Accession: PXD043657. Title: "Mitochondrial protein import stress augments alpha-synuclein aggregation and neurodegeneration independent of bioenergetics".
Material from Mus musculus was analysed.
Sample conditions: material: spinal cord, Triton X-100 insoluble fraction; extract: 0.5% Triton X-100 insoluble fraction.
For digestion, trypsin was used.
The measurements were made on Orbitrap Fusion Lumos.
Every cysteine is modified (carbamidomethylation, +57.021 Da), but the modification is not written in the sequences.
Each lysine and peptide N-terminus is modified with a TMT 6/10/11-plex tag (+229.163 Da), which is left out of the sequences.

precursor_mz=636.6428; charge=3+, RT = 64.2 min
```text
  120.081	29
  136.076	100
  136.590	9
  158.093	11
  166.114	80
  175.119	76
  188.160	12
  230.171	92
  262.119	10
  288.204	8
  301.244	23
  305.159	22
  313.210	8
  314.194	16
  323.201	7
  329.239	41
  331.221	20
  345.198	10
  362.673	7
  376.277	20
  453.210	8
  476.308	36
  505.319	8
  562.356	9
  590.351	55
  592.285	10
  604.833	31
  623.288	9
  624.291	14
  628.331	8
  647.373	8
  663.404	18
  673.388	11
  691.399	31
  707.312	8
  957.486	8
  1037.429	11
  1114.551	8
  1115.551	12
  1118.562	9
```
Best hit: VFNTYSNEDYDRR
Posterior probability: 99%
Modifications: only the fixed ones
Elemental formula: C80[13C]4H123N22[15N]O28
Calculated monoisotopic mass: 1906.9012 Da
Share of listed intensity explained: 79%
Bond coverage: 8 of 12
Source protein: Neurabin-1 (Ppp1r9a, H3BJD6)
Residues: 467-479
Precursor neutral mass: 1906.907 Da
Stretches of unproven order: Y5-E8, Y10-D11
Interpreted peaks: 136.076 imm(Y), 230.171 whole tag, 166.114 y2 2+, 175.119 y1, 590.351 b3, 329.239 b1, 476.308 b2, 691.399 b4, 120.081 imm(F), 301.244 a1, 305.159 y4 2+, 331.221 y2, 663.404 a4, 314.194 y2-NH3, 158.093 y1-NH3, 1037.429 y8-NH3, 673.388 b4-H2O, 592.285 y4-NH3, 262.119 int FN, 562.356 a3, 313.210 y2-H2O, 707.312 y5-NH3, 362.673 y5 2+